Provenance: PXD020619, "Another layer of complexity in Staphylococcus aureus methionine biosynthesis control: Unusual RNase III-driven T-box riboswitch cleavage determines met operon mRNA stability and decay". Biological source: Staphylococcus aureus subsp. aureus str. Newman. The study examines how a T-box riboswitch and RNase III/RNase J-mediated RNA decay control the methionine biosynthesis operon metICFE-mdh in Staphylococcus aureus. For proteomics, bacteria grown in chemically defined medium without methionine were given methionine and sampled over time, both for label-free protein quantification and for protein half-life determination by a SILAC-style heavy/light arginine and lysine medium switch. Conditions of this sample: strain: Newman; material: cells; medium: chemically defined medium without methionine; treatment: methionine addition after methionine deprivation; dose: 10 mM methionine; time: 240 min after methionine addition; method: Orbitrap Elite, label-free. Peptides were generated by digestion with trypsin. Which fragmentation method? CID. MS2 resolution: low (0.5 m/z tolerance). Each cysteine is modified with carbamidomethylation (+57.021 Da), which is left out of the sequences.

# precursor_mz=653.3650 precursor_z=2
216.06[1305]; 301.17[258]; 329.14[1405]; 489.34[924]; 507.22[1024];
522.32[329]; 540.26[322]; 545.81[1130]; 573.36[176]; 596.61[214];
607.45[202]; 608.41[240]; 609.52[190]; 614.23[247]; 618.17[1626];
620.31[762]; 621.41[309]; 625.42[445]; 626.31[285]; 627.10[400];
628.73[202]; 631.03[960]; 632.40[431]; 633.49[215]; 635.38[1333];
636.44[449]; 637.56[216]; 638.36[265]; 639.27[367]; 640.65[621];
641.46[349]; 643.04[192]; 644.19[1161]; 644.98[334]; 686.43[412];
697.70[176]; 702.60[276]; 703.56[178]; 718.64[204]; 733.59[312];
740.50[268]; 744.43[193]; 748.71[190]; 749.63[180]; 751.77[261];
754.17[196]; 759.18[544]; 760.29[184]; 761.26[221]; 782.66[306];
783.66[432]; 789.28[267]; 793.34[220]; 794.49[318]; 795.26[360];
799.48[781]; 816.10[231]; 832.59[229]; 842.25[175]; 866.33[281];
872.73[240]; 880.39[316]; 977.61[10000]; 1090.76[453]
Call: TNIPFLINVM(ox)K (firm)
Matched intensity: 55% | Cleavages seen: 6 of 10 | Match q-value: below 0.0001 | Precursor neutral mass: 1304.715 Da | Order not fixed by the main ion series: T1-N2, N8-K11
Peak identities:
216.06[1305] "b2"; 301.17[258] "a3"; 329.14[1405] "b3"; 489.34[924] "y8^2+"; 507.22[1024] "y4";
522.32[329] "unknown"; 540.26[322] "unknown"; 545.81[1130] "y9^2+"; 573.36[176] "b5"; 596.61[214] "unknown";
607.45[202] "unknown"; 608.41[240] "unknown"; 609.52[190] "unknown"; 614.23[247] "unknown"; 618.17[1626] "unknown";
620.31[762] "y5"; 621.41[309] "y5 iso1"; 625.42[445] "unknown"; 626.31[285] "unknown"; 627.10[400] "unknown";
628.73[202] "unknown"; 631.03[960] "unknown"; 632.40[431] "unknown"; 633.49[215] "unknown"; 635.38[1333] "unknown";
636.44[449] "unknown"; 637.56[216] "unknown"; 638.36[265] "unknown"; 639.27[367] "unknown"; 640.65[621] "unknown";
641.46[349] "unknown"; 643.04[192] "unknown"; 644.19[1161] "parent-18^2+"; 644.98[334] "unknown"; 686.43[412] "b6";
697.70[176] "unknown"; 702.60[276] "unknown"; 703.56[178] "unknown"; 718.64[204] "unknown"; 733.59[312] "unknown";
740.50[268] "unknown"; 744.43[193] "unknown"; 748.71[190] "unknown"; 749.63[180] "unknown"; 751.77[261] "unknown";
754.17[196] "unknown"; 759.18[544] "unknown"; 760.29[184] "unknown"; 761.26[221] "unknown"; 782.66[306] "unknown";
783.66[432] "unknown"; 789.28[267] "unknown"; 793.34[220] "unknown"; 794.49[318] "unknown"; 795.26[360] "unknown";
799.48[781] "b7"; 816.10[231] "unknown"; 832.59[229] "unknown"; 842.25[175] "unknown"; 866.33[281] "unknown";
872.73[240] "unknown"; 880.39[316] "y7"; 977.61[10000] "y8"; 1090.76[453] "y9"